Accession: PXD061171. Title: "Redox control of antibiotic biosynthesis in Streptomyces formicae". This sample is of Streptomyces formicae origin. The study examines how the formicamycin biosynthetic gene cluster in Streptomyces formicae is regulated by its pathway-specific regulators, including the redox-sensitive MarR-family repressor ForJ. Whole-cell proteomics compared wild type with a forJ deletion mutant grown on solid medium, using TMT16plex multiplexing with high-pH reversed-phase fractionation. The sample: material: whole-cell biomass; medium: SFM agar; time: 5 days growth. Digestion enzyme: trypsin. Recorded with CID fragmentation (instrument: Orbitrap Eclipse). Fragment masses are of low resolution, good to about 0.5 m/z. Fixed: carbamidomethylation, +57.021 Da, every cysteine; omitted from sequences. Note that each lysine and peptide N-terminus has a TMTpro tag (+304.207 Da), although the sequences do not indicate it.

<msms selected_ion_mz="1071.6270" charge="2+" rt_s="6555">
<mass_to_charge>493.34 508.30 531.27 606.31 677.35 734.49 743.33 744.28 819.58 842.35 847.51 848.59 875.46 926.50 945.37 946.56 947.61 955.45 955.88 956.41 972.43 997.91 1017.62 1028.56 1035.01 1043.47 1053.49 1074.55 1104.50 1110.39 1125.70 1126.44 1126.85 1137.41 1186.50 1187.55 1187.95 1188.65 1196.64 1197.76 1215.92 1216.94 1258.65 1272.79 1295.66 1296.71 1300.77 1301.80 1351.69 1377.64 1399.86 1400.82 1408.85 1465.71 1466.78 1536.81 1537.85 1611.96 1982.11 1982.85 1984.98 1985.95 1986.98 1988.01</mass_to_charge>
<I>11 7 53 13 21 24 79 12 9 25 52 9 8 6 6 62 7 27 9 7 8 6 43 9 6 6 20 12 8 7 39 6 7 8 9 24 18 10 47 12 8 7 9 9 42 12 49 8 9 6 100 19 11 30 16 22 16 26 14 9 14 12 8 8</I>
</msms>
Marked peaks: 493.34 -> b(2); 531.27 -> y(5); 606.31 -> b(3); 677.35 -> b(4); 734.49 -> b(5); 743.33 -> y(7); 744.28 -> y(7) iso1; 819.58 -> a(6); 842.35 -> y(8); 847.51 -> b(6); 848.59 -> b(6) iso1; 946.56 -> b(7); 947.61 -> b(7) iso1; 955.45 -> y(9); 1017.62 -> b(8); 1074.55 -> b(9); 1125.70 -> y(11); 1196.64 -> y(12); 1197.76 -> y(12) iso1; 1272.79 -> a(11); 1295.66 -> y(13); 1296.71 -> y(13) iso1; 1300.77 -> b(11); 1301.80 -> b(11) iso1; 1399.86 -> b(12); 1400.82 -> b(12) iso1; 1408.85 -> y(14); 1465.71 -> y(15); 1466.78 -> y(15) iso1; 1536.81 -> y(16); 1537.85 -> y(16) iso1; 1611.96 -> b(14)
Assignment: STLAGIVAGLLVPDAGEVR, 0.99
Formula: C89[13C]7H165N23[15N]2O29; Monoisotopic mass: 2141.2381 Da; Precursor error: +0.6 ppm; Intensity explained: 75%